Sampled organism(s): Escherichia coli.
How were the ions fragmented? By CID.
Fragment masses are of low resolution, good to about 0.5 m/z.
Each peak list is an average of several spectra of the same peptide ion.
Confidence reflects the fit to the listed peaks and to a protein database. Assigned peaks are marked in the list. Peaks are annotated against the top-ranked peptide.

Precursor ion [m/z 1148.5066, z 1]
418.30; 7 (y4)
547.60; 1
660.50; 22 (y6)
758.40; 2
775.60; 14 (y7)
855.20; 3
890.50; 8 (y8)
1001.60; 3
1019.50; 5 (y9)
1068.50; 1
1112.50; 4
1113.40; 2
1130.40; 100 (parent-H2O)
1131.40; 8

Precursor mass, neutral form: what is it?
That works out to 1147.499 Da: (m/z − 1.00728) × 1.

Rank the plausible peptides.
EEDDIEAATR
Reliability: confident, 99%
Also possible: none found

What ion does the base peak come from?
The signal at m/z 1130.40 corresponds to parent-H2O, namely the whole peptide after loss of water.